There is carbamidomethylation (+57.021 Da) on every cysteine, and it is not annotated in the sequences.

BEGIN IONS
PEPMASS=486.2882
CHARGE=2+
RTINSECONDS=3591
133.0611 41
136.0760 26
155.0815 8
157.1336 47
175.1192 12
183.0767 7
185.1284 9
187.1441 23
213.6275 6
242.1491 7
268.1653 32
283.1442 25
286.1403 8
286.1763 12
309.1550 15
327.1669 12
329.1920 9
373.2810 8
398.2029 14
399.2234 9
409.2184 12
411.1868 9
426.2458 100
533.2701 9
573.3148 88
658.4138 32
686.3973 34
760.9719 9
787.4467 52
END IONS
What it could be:
* AITLFPPGR 0.99
Molecular formula: C46H74N12O11
Theoretical neutral mass: 970.5600 Da
Bond coverage: 6 of 8
Observed mass: 970.562 Da
Marked peaks: 426.2458 (y4); 573.3148 (y5); 787.4467 (y7); 157.1336 (a2); 686.3973 (y6); 268.1653 (b3-18); 286.1763 (b3); 175.1192 (y1); 409.2184 (y4-17); 185.1284 (b2); 329.1920 (y3); 155.0815 (int. PG); 213.6275 (y4^2)

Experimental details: The specimen is from Mus musculus. Experimental condition: material: soleus muscle fiber sarcoplasm, laser-microdissected; extract: tryptic digest. The sample was digested using trypsin. Instrument: Q Exactive.